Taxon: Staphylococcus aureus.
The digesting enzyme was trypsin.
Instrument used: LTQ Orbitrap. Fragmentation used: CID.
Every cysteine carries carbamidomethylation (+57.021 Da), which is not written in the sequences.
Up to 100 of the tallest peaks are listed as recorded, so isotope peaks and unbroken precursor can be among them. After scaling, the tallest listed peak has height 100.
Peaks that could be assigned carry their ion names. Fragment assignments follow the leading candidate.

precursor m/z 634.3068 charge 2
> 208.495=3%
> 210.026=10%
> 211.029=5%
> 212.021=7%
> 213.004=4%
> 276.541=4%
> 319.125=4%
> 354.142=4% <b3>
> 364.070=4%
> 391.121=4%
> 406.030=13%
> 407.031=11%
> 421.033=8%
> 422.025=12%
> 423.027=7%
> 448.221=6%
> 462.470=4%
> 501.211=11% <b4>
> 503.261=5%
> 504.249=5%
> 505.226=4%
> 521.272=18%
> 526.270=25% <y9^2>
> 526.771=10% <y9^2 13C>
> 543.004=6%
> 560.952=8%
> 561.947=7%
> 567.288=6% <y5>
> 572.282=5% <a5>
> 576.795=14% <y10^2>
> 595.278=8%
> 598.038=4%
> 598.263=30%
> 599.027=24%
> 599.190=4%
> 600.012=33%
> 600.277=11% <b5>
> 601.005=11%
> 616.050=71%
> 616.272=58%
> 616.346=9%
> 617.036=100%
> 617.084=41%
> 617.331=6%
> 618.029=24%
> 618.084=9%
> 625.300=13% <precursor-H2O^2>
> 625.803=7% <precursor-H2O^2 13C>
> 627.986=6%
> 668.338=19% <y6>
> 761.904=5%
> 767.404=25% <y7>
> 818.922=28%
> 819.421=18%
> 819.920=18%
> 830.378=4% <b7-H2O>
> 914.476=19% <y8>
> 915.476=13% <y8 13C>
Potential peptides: {"DTHFVTFTGSR": 0.99}
Chemical formula: C56H82N16O18; Calculated monoisotopic mass: 1266.5993 Da; Error: -0.2 ppm; Matched intensity: 22%; Cleavages seen: 6 of 10; Protein: 1-pyrroline-5-carboxylate dehydrogenase (rocA, P63939); Location: 250-260; Organism: Staphylococcus aureus; Order not shown by the fragments: F7-R11